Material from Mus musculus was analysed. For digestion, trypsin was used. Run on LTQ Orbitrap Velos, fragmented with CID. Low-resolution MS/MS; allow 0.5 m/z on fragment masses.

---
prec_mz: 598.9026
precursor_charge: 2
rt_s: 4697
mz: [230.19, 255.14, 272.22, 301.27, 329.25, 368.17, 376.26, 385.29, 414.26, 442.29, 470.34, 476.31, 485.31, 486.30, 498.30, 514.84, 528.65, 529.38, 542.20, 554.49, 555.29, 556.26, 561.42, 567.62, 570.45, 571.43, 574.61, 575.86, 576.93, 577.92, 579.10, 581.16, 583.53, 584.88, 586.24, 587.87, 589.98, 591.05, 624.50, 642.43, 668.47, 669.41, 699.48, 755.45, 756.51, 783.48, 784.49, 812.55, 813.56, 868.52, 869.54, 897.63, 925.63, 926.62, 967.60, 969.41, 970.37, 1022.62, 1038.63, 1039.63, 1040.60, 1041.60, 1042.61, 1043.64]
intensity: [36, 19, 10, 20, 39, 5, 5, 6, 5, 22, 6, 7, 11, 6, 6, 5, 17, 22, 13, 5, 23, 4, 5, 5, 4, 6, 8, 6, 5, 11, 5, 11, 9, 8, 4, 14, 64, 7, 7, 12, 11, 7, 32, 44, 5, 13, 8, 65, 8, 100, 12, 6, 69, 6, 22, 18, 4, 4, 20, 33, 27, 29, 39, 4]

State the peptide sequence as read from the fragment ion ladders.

Precursor (2+) at m/z 598.9026: neutral mass 1195.791 Da.

From a start of water plus a proton (19.018), the y ions read from the C-terminal end:
y2 272.22: +253.20 = possibly P + R (order not shown)
y3 385.29: +113.07 = L/I
y4 498.30: +113.01 = L/I
y5 555.29: +56.99 = G
y6 668.47: +113.18 = L/I
y7 755.45: +86.98 = S
y8 868.52: +113.07 = L/I
From the last y ion to the intact peptide (MH+): 328.28 = V with the terminal +229.16

b ladder as read from the N-terminus, with a proton (1.007) as the base:
b1 329.25: +328.24 = V with the terminal +229.16
b2 442.29: +113.04 = L/I
b3 529.38: +87.09 = S
b4 642.43: +113.05 = L/I
b5 699.48: +57.05 = G
b6 812.55: +113.07 = L/I
b7 925.63: +113.08 = L/I
b8 1022.62: +96.99 = P
Interval from the last b ion to the full peptide (MH+ less H2O): 156.17 = R

Result: [+229.1629]-VISLGLLPR, 1195.786 Da (calculated). The masses do not tell L from I, so that choice is not read from the ladders.

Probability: 99%
Peaks accounted for: 255.14: y2-17 | 272.22: y2 | 301.27: a1 | 329.25: b1 | 368.17: y3-17 | 385.29: y3 | 414.26: a2 | 442.29: b2 | 498.30: y4 | 529.38: b3 | 555.29: y5 | 556.26: y5 M+1 | 589.98: parent-18^2+ | 624.50: b4-18 | 642.43: b4 | 668.47: y6 | 699.48: b5 | 755.45: y7 | 756.51: y7 M+1 | 812.55: b6 | 813.56: b6 M+1 | 868.52: y8 | 869.54: y8 M+1 | 897.63: a7 | 925.63: b7 | 926.62: b7 M+1 | 1022.62: b8